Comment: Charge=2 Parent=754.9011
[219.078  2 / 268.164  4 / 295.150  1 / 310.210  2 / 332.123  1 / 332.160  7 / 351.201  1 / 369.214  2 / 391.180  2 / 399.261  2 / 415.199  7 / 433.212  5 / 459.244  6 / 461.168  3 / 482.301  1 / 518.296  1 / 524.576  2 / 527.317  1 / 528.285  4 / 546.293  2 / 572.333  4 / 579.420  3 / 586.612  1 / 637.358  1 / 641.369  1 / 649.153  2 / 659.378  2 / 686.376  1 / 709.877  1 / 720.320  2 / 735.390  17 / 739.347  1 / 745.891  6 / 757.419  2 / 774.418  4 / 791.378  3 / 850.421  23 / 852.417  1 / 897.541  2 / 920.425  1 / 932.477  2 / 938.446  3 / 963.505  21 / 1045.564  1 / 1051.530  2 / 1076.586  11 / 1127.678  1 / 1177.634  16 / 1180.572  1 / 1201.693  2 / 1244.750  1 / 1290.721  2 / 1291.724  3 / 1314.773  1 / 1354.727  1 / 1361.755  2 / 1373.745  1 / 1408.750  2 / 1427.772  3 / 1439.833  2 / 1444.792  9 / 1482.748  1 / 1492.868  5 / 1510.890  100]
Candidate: M[Oxidation]ALTLLDYLFHR - 0.99
Modified residues: oxidation on M1 | Calculated mass: 1507.7857 Da | Error: +1.3 ppm | Explained intensity: 45% | Bonds covered: 9 of 11 | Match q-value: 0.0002 | Order not fixed by the main ion series: F10-R12
Annotation: 850.42 = y(6), 963.51 = y(7), 735.39 = y(5), 1177.63 = y(9), 1076.59 = y(8), 332.16 = b(3), 415.20 = b(4)-H2O, 459.24 = y(3), 745.89 = precursor-H2O++, 433.21 = b(4), 528.29 = b(5)-H2O, 572.33 = y(4), 268.16 = b(3)-CH4SO, 659.38 = b(6), 369.21 = b(4)-CH4SO, 1361.76 = y(11), 546.29 = b(5), 399.26 = int ALTL, 1290.72 = y(10), 219.08 = b(2), 637.36 = y(10)-NH3++, 295.15 = y(2)-NH3, 518.30 = a(5), 641.37 = b(6)-H2O

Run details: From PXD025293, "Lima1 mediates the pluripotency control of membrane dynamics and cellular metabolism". In terms of species, the sample is from Mus musculus. Recorded for this sample: treatment: proximity-dependent biotinylation of Lima1 interactors; extract: anti-biotin antibody enrichment of biotinylated peptides. Digested with trypsin. The instrument was timsTOF Pro. Fragment m/z values are singly charged equivalents where a charge could be assigned, and as recorded otherwise.